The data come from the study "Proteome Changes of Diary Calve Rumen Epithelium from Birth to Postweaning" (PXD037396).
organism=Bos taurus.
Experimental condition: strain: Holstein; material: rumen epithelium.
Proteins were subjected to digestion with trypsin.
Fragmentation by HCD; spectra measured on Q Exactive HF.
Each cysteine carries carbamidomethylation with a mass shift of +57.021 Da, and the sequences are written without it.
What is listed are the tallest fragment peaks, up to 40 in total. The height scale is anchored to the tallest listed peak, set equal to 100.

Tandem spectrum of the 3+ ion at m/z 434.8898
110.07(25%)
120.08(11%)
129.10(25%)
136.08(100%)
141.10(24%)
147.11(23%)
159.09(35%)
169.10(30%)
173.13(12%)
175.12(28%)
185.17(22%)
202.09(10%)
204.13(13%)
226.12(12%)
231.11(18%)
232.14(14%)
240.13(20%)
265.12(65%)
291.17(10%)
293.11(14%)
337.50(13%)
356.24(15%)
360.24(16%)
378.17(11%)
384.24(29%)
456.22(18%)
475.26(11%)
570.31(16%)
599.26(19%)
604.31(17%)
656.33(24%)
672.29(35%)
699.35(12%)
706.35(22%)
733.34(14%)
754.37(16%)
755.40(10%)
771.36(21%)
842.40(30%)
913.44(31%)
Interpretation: RQVWEEDKGR
ID confidence: confident
Formula: C55H87N19O18; Calculated mass: 1301.6476 Da; Matched intensity: 23%; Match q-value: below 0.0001; Species: Bos taurus; Order taken from the database: R1-V3
Assigned peaks: {"imm. W": 159.09, "y1": 175.12, "y2": 232.14, "a3": 356.24, "y3": 360.24, "b3": 384.24, "y4": 475.26, "b4": 570.31, "y5": 604.31, "b5": 699.35, "y6": 733.34}